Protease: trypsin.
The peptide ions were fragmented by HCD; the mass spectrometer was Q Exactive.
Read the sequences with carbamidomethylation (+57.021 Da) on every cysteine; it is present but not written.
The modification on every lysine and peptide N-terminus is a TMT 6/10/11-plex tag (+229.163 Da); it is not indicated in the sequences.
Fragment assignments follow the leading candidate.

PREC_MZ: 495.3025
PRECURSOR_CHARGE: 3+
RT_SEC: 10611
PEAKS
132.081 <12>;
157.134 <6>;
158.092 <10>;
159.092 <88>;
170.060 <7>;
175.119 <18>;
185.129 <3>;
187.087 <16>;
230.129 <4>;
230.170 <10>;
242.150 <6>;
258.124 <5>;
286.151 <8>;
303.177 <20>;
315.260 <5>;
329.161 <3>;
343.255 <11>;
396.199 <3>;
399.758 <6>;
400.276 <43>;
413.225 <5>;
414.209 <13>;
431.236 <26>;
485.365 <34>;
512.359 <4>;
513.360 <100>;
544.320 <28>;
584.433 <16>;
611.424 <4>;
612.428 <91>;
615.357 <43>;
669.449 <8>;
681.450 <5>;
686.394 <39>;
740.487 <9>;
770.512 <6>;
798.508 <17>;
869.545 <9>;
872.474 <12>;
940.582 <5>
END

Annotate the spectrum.
157.13	internal AL-CO
158.09	y(1)-NH3+
159.09	W immonium
175.12	y(1)+
185.13	internal AL
230.13	internal WA-CO
230.17	cleaved tag
242.15	internal LQ
258.12	internal WA
286.15	y(3)-NH3+
303.18	y(3)+
315.26	a(1)+
329.16	internal WAA
343.26	b(1)+
400.28	b(2)+
413.23	y(4)-H2O+
414.21	y(4)-NH3+
431.24	y(4)+
485.37	a(3)+
513.36	b(3)+
544.32	y(5)+
584.43	a(4)+
612.43	b(4)+
615.36	y(6)+
686.39	y(7)+
770.51	a(5)+
798.51	b(5)+
869.55	b(6)+
872.47	y(8)+
940.58	b(7)+

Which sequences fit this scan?
LGLVWAALQGAR
How sure: confident, 99%
Also possible: none close